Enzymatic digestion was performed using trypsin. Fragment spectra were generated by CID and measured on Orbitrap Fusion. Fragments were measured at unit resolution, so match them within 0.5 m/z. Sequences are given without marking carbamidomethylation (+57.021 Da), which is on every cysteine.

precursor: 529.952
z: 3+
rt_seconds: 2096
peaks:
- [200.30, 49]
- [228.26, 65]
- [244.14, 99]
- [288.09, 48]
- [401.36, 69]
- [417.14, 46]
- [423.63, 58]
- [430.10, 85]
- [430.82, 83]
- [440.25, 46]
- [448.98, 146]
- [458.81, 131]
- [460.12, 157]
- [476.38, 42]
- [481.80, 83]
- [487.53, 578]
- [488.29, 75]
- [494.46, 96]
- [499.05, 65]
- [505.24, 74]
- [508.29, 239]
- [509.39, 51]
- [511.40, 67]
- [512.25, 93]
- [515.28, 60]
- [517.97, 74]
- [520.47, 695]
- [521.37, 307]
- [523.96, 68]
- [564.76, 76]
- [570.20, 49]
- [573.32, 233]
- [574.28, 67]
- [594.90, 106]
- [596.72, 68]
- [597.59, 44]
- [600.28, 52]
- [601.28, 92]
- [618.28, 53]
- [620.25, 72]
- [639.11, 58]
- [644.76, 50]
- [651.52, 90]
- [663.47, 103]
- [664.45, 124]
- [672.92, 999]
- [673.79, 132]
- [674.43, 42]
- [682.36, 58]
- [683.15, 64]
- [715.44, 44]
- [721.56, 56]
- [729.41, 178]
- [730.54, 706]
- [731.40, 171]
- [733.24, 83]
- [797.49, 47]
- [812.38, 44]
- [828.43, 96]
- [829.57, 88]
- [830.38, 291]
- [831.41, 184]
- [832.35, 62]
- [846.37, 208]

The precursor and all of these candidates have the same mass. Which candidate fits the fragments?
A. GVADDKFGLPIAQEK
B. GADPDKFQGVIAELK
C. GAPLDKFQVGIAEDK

B

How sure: confident
Peak labels: b3 = 244.14 | b8(2+) = 430.10 | b9(2+) = 458.81 | y13(3+) = 487.53 | b10(2+) = 508.29 | b11(2+) = 564.76 | y5 = 573.32 | y5+i = 574.28 | b12(2+) = 600.28 | y12(2+) = 672.92 | y7 = 729.41 | y13(2+) = 730.54